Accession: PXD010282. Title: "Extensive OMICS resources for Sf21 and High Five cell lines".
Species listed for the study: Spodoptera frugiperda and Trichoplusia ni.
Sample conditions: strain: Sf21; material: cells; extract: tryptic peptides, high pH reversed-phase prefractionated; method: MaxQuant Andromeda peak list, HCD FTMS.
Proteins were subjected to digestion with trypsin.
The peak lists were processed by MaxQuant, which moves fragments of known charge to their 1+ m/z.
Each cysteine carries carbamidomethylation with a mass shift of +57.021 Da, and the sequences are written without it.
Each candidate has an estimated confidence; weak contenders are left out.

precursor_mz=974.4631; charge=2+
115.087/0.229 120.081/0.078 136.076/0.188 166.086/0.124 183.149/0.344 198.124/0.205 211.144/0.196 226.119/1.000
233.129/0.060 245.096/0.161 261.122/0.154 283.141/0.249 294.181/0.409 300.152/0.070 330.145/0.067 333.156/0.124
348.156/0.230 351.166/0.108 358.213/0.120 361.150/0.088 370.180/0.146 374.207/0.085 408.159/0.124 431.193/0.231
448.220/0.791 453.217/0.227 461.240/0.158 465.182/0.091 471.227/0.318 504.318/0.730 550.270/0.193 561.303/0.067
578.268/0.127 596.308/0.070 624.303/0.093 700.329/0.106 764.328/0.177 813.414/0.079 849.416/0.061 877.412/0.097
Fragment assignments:
166.086 → y1 +F
351.166 → y3 +QG
448.220 → y4 +P
561.303 → y5 +L
348.156 → b3 +SPY
461.240 → b4 +L
624.303 → b5 +Y
333.156 → y3-H2O
431.193 → y4-NH3
330.145 → b3-H2O
596.308 → a5
283.141 → int(PQG)
374.207 → int(PYL)
408.159 → int(YPM[Oxidation])
465.182 → int(PM[Oxidation]YG)
578.268 → int(PM[Oxidation]YGL)
120.081 → immonium F
136.076 → immonium Y
Candidates, best first:
* SPYLYPM[Oxidation]YGLGELPQGF | 85%
Mods: oxidation on M7; Elemental formula: C93H130N18O26S; Calculated monoisotopic mass: 1946.9124 Da; Precursor mass error: -0.4 ppm; Bonds covered: 7 of 16; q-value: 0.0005; Observed mass: 1946.912 Da